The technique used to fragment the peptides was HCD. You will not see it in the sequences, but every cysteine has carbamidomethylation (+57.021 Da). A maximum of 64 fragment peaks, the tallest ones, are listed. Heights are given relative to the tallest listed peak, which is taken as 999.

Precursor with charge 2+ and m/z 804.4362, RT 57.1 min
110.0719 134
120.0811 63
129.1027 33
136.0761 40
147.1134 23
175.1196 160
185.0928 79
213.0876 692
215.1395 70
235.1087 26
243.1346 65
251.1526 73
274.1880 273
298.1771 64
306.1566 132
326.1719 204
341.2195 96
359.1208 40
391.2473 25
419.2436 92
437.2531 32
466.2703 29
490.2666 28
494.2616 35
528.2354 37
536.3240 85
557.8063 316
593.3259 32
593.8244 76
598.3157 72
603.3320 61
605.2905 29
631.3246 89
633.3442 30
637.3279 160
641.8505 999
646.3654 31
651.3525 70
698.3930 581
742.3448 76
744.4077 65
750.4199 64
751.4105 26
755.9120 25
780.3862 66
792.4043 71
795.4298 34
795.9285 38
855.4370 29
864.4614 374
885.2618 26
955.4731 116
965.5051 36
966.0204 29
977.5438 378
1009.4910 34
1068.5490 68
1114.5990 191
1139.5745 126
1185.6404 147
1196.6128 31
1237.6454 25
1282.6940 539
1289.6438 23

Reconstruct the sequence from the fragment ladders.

The precursor appears at m/z 804.4362 with charge 2+; its neutral mass is 1606.858 Da.

y series read C-terminus first; origin at water plus a proton (19.018):
y1 175.1196: +156.1018 = R
y2 274.1880: +99.0684 = V
y4 490.2666: +216.0786 = a gap that may be D + T, or E + S (this step gives no order)
y5 637.3279: +147.0613 = F
y6 750.4199: +113.0920 = L/I
y7 864.4614: +114.0415 = N
y8 977.5438: +113.0824 = L/I
y9 1114.5990: +137.0552 = H
y10 1185.6404: +71.0414 = A
y11 1282.6940: +97.0536 = P
Gap from the last y ion to MH+: 325.17 = residues left unassigned

b ladder (N-terminus first), start = proton (1.007):
b2 213.0876: +212.0803 = a gap that may be D + P (this step gives no order)
b3 326.1719: +113.0843 = L/I
b5 494.2616: +168.0897 = a gap that may be A + P (this step gives no order)
b6 631.3246: +137.0630 = H
b7 744.4077: +113.0831 = L/I

These steps get as far as [gap 212.0803]LPAHLNLF[gap 216.0786]VR, leaving the gaps open. Leu and Ile weigh the same, so both are written L.

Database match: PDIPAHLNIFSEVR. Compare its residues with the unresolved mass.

- PD: calculated 212.080, observed 212.0803
- SE: calculated 216.075, observed 216.0786
The peptide's calculated mass is 1606.847 Da.

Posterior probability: 0.99
Ion assignments:
110.07 → Imm-H
120.08 → Imm-F
175.12 → y1
185.09 → a2
213.09 → b2
235.11 → internal FS
251.15 → internal HL
274.19 → y2
298.18 → a3
306.16 → internal PAH
326.17 → b3
341.22 → internal LNI
419.24 → internal IPAH
466.27 → a5
490.27 → y4
494.26 → b5
557.81 → y9++
593.33 → y10++
631.32 → b6
633.34 → y11-NH3++
637.33 → y5
641.85 → y11++
646.37 → internal PAHLNI
698.39 → y12++
744.41 → b7
750.42 → y6
755.91 → y13++
795.43 → precursor-H2O++
795.93 → precursor-H2O++ 13C
864.46 → y7
977.54 → y8
1114.60 → y9
1185.64 → y10
1282.69 → y11